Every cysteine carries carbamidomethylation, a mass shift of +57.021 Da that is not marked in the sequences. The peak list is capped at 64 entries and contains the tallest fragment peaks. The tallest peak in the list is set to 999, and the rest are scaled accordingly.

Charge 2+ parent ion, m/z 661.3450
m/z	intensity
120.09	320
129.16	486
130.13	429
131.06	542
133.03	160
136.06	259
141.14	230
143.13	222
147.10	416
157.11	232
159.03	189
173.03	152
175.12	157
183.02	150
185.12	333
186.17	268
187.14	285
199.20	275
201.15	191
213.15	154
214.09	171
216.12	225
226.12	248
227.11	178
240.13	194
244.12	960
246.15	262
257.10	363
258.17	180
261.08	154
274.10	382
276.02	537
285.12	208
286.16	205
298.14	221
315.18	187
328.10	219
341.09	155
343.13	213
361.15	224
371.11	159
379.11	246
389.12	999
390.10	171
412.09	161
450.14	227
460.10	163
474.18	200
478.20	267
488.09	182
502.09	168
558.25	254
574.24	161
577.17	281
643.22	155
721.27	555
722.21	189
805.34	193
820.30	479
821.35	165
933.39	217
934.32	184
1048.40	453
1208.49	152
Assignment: ICDIVYTNVPK (near certain)
Formula: C59H96N14O18S; Error: +0.5 ppm; Matched intensity: 41%; Bonds covered: 9 of 10; Measured neutral mass: 1320.675 Da; Stretches of unproven order: T7-N8
Labelled peaks:
- Imm-Y, 136.06
- y(1), 147.10
- y(2)-H2O, 226.12
- y(2), 244.12
- a(2), 246.15
- b(2), 274.10
- y(3), 343.13
- a(3), 361.15
- b(3)-H2O, 371.11
- b(3), 389.12
- b(3) iso1, 390.10
- a(4), 474.18
- b(4), 502.09
- y(5), 558.25
- y(6), 721.27
- y(6) iso1, 722.21
- y(7), 820.30
- y(7) iso1, 821.35
- y(8), 933.39
- y(9), 1048.40
- y(10), 1208.49

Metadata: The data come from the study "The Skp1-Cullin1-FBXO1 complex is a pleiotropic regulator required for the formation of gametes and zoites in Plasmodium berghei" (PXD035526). Biological source: Plasmodium berghei anka. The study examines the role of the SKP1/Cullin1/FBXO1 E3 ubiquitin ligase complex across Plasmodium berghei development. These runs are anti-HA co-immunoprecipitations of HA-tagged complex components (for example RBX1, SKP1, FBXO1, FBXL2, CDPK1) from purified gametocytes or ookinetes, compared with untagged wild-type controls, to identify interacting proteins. Sample details: strain: ANKA; extract: anti-HA co-immunoprecipitation. Low-resolution MS/MS; allow 0.5 m/z on fragment masses.